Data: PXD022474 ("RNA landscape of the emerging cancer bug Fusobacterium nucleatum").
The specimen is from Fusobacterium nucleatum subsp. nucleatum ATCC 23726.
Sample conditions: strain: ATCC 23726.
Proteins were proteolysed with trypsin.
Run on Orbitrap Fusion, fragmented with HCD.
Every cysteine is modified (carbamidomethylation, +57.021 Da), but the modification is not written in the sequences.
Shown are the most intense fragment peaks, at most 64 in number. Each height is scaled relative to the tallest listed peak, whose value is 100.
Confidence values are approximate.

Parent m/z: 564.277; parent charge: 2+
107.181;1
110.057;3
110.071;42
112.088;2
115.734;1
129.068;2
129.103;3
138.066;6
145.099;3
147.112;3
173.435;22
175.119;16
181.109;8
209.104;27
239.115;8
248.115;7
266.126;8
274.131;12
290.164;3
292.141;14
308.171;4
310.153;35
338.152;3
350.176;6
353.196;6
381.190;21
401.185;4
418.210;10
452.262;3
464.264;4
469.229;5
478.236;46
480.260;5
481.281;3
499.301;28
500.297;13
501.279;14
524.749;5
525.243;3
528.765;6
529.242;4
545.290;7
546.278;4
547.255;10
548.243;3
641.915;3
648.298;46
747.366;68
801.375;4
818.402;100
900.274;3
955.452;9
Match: ATHAVTENER (confidence 99%)
Modified residues: none
Elemental formula: C45H74N16O18
Calculated monoisotopic mass: 1126.5367 Da
Matched intensity: 75%
Bonds covered: 8 of 9
Source protein: Galactokinase (galK, Q8RHD0)
Observed mass: 1126.539 Da
Order not fixed by the main ion series: N8-E9
Peak identities: imm. H (110.07) | imm. R-NH3 (112.09) | a2 (145.10) | y1 (175.12) | internal HA-CO (181.11) | internal HA (209.10) | internal TH (239.12) | b3-H2O (292.14) | internal HAV (308.17) | b3 (310.15) | a4 (353.20) | b4 (381.19) | y3-NH3 (401.19) | y3 (418.21) | a5 (452.26) | y8-H2O(2+) (469.23) | y8(2+) (478.24) | b5 (480.26) | y9(2+) (528.77) | y4-H2O (529.24) | y4 (547.26) | y5 (648.30) | y6 (747.37) | y7-NH3 (801.38) | y7 (818.40) | y8 (955.45)